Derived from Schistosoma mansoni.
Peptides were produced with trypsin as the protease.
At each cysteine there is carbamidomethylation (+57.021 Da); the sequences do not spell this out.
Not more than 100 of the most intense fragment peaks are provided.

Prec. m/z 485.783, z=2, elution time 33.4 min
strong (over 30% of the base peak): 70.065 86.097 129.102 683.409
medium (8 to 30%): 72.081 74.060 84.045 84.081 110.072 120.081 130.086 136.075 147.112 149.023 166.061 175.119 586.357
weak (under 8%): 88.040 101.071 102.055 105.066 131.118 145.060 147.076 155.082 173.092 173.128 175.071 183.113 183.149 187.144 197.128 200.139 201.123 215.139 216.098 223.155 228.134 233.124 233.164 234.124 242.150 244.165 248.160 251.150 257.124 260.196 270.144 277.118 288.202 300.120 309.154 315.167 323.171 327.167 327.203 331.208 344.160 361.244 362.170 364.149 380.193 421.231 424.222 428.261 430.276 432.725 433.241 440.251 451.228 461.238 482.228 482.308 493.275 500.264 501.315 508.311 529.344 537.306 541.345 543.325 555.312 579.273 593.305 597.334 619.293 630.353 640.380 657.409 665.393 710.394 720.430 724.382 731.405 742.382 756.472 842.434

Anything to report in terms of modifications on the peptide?
No, none.

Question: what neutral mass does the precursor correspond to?
Mass (neutral) 969.551 Da, computed as (m/z − 1.00728) × 2.

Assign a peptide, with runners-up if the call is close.
SSLPPQTLK (very high)

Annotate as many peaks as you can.
147.112 (y1) | 260.196 (y2) | 361.244 (y3) | 586.357 (y5) | 683.409 (y6) | 175.071 (b2) | 129.102 (y1-H2O) | 130.086 (y1-NH3) | 665.393 (y6-H2O) | 270.144 (b3-H2O) | 147.076 (a2) | 309.154 (internal PQT-H2O) | 323.171 (internal PPQ) | 327.167 (internal PQT) | 424.222 (internal PPQT) | 440.251 (internal PQTL) | 537.306 (internal PPQTL) | 70.065 (imm. P) | 74.060 (imm. T) | 84.045 (imm. Q-NH3) | 84.081 (imm. K-NH3) | 86.097 (imm. L/I) | 101.071 (imm. Q)

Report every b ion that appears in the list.
b2.

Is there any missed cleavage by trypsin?
There are none.